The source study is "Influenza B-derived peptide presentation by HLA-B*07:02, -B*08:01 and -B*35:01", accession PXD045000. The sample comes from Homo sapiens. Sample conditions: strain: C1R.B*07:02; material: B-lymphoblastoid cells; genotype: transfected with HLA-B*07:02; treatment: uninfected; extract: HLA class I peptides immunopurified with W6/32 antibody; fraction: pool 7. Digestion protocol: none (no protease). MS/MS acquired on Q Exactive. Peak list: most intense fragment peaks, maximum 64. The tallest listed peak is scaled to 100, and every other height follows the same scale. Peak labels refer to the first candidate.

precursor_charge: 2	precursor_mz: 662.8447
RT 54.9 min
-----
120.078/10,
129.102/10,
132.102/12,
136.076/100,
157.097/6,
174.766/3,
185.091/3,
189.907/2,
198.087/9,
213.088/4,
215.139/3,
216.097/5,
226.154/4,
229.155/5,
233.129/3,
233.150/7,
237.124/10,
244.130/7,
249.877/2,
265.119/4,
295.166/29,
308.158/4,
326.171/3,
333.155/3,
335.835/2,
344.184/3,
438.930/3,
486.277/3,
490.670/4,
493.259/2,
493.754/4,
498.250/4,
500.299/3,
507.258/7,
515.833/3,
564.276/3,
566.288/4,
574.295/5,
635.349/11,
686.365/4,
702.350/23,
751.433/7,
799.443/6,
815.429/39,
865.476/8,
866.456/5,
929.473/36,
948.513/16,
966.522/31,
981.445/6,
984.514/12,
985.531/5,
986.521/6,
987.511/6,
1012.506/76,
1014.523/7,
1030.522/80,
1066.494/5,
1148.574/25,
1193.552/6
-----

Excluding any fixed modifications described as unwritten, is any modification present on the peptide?
Yes. On the peptide: oxidation on M3.

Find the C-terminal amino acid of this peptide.
Leucine or isoleucine [L/I].

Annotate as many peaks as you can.
y1 +L (132.102), y2 +Y (295.166), b2 +KP (226.154), b4 +M(ox)L (486.277), b6 +TD (702.350), b7 +L (815.429), b8 +N (929.473), b9 +T (1030.522), b7-64 (751.433), b8-64 (865.476), b9-64 (966.522), b9-18 (1012.506), b9-17^2 (507.258), NT-18 internal (198.087), LT internal (215.139), NT internal (216.097), TY-28 internal (237.124), TY internal (265.119), immonium Y (136.076)

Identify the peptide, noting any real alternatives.
KPM(ox)LTDLNTYL, near certain